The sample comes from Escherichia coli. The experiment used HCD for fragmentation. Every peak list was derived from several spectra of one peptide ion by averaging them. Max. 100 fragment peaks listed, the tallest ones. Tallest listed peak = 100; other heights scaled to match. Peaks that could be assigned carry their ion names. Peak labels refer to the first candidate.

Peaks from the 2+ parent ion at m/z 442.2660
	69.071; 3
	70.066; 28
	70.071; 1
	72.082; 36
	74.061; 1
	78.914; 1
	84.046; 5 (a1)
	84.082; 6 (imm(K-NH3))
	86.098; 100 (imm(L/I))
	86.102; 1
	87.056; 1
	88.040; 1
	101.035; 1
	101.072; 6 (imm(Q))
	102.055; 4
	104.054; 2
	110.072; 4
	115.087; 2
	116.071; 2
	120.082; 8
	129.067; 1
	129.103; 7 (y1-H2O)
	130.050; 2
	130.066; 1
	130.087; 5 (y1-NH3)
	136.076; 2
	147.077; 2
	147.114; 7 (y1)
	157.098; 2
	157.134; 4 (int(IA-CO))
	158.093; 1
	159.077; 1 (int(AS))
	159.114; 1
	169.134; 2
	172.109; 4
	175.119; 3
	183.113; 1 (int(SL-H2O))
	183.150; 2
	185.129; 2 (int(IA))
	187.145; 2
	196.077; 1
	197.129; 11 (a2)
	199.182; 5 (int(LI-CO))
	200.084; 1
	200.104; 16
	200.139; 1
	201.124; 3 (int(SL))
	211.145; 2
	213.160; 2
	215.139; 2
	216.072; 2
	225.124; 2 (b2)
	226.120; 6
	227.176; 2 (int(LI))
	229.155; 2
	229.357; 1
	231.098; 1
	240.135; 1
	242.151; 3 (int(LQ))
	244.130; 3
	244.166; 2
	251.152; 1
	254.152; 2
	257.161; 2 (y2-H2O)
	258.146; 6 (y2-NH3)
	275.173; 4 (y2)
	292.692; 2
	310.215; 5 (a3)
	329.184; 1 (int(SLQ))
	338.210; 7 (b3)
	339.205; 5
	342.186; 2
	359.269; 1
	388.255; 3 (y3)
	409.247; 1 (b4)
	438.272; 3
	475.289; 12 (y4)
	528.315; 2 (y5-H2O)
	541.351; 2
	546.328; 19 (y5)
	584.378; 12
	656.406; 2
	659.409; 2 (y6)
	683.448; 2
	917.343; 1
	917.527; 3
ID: Q[-17.0265]LIASLQK
Match confidence: confident
Modifications: cyclisation to pyroglutamate on Q1
Explained intensity: 54%
Cleavages seen: 6 of 7
Protein's organism: Escherichia coli
Residues whose order the peaks leave open: Q1-L2